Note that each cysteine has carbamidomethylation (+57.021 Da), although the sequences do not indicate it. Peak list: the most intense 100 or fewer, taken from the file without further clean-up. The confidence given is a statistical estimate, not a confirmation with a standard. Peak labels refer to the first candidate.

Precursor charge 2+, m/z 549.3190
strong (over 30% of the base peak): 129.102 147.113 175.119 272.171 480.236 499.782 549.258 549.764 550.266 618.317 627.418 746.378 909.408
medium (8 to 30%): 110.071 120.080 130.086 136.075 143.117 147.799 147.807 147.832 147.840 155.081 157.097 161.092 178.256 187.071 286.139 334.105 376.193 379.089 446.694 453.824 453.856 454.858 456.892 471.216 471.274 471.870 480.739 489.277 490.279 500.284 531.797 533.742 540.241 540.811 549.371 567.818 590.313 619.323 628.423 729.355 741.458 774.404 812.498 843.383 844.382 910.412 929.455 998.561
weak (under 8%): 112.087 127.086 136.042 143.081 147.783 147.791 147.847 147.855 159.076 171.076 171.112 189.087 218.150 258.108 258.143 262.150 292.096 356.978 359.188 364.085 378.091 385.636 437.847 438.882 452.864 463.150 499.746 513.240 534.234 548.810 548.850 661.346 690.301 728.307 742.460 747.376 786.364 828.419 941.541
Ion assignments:
- 147.113: y1
- 627.418: y5
- 741.458: y6
- 812.498: y7
- 941.541: y8
- 471.274: y8^2
- 998.561: y9
- 499.782: y9^2
- 157.097: b2
- 286.139: b3
- 471.216: b5
- 130.086: y1-17
- 129.102: a2
- 258.143: a3
- 258.108: GEA internal
- 500.284: y9^2 iso1
- 628.423: y5 iso1
- 742.460: y6 iso1
Suggested sequence: VGEANPK[+14.0157]LQK - 85%
Monoisotopic mass: 1096.6241 Da
Precursor error: -0.6 ppm
Explained intensity: 21%
Bonds covered: 6 of 9
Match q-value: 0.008
Protein match: Carbonic anhydrase 1 (CA1, P00915)

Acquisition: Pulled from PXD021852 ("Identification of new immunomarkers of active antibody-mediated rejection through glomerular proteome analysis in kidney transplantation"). The origin of the sample is Homo sapiens. The sample was digested using trypsin. Data acquired on Orbitrap Fusion Lumos.